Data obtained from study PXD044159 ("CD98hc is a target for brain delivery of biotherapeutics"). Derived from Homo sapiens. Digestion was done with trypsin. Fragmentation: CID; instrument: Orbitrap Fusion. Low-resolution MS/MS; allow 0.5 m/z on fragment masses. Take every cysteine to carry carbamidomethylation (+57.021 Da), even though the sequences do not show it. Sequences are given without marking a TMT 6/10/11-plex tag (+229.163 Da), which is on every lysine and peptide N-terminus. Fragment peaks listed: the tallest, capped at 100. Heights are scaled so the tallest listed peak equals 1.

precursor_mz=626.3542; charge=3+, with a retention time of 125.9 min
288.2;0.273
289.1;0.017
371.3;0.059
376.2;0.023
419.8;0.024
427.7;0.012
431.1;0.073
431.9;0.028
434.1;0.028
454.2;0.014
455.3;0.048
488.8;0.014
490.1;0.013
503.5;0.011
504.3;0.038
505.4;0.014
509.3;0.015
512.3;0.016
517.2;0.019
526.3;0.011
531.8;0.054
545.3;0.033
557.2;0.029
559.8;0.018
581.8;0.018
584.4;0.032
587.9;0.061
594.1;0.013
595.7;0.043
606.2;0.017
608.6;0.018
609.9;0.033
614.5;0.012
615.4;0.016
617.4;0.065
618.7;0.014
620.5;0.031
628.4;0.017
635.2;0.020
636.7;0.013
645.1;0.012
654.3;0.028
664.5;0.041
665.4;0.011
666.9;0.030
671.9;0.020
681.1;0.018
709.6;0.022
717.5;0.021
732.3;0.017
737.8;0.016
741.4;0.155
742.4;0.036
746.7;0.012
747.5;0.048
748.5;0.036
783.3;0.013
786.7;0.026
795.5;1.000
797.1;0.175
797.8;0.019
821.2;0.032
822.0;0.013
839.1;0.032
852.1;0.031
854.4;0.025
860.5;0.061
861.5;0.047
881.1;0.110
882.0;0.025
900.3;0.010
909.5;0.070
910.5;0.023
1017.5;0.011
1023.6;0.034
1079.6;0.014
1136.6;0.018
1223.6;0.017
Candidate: QLIYLYLSHNDIR
Match confidence: 99%
Error: -0.1 ppm
Source protein: Chondroadherin (CHAD, O15335)
Taxon: Homo sapiens
Residues the ladder does not order: Q1-I3, H9-D11
Fragment matches: y2+ 288.2, y5+ 654.3, y6+ 741.4, y6++ 371.3, y7+ 854.4, b3+ 584.4, b4+ 747.5, b5+ 860.5, b6+ 1023.6, b11++ 795.5, b12++ 852.1, y6+ isotope 742.4